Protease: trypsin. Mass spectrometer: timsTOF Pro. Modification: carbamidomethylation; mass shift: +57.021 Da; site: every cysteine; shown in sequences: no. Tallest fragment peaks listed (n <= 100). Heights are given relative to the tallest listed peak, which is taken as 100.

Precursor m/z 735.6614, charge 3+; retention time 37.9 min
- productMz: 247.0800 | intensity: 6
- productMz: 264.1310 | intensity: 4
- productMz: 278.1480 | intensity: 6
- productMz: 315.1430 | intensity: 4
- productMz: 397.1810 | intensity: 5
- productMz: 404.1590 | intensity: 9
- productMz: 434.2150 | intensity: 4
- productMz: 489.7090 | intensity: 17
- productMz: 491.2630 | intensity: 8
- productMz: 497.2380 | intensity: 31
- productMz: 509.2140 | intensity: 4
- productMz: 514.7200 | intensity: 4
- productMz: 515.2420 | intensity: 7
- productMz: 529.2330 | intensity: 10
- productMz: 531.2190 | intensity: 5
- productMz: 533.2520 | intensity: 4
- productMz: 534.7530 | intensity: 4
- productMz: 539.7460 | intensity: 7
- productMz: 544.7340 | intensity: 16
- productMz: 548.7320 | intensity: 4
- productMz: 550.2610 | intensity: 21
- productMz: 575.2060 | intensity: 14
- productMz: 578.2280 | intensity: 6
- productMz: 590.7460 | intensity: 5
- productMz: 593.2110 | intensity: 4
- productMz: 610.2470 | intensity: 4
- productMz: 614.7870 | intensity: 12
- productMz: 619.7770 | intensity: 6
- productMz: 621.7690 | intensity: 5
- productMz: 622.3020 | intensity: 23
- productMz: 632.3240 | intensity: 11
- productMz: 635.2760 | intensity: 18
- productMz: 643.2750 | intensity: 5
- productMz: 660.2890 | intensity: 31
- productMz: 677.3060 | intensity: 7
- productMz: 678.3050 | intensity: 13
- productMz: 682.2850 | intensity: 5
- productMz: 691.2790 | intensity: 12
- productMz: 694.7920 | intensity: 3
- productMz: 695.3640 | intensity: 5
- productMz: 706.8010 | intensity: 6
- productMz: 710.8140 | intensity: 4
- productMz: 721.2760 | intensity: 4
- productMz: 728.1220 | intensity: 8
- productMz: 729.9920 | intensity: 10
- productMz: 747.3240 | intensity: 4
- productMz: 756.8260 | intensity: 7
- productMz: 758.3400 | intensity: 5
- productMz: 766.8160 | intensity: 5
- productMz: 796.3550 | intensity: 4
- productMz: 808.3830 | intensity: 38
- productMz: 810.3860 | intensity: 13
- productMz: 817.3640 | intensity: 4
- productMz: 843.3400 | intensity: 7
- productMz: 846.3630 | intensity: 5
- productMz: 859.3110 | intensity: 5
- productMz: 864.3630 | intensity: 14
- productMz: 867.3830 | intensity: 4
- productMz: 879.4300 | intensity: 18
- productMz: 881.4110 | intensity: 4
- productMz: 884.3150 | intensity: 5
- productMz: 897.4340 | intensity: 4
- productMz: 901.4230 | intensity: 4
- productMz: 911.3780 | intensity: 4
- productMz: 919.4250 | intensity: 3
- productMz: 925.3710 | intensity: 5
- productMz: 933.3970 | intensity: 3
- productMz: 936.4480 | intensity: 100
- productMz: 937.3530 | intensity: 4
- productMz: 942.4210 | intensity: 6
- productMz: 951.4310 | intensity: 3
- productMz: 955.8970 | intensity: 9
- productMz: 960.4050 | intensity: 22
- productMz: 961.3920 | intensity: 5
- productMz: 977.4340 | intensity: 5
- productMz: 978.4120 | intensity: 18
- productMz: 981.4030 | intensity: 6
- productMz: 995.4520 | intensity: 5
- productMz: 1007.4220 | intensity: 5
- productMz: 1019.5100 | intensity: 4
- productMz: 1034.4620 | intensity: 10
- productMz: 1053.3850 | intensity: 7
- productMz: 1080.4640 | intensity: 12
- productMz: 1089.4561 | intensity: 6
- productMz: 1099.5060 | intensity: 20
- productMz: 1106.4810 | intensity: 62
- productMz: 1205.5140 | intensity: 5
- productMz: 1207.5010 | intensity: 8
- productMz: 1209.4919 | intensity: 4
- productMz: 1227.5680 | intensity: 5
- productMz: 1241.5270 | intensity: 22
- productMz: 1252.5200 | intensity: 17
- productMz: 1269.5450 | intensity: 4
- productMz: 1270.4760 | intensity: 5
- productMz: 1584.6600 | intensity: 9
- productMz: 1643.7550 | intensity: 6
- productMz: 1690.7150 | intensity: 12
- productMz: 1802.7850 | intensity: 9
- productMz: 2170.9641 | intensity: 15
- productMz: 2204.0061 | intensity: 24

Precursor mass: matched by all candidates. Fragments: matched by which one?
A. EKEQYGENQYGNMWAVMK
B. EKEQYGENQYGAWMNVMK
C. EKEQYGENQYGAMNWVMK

It's B: EKEQYGENQYGAWMNVMK. Matches (b and y ions) = 15 for A, 18 for B and 16 for C.

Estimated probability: 99%
What each peak is: 936.4480 y8 | 1106.4810 b9 | 808.3830 y6 | 497.2380 b4-H2O | 660.2890 b5-H2O | 622.3020 y5 | 960.4050 b8-H2O | 550.2610 y9^2 | 1099.5060 y9 | 635.2760 b10^2 | 978.4120 b8 | 879.4300 y7 | 1252.5200 b10-NH3 | 489.7090 b8^2 | 544.7340 b9-H2O^2 | 864.3630 b7 | 678.3050 b5 | 1690.7150 y14 | 729.9920 precursor-NH3^3 | 955.8970 b16-NH3^2 | 491.2630 y4 | 515.2420 b4 | 278.1480 y2 | 1089.4561 b9-NH3 | 1227.5680 y10 | 846.3630 b7-H2O | 961.3920 b8-NH3 | 315.1430 internal GAW | 1269.5450 b10 | 919.4250 y8-NH3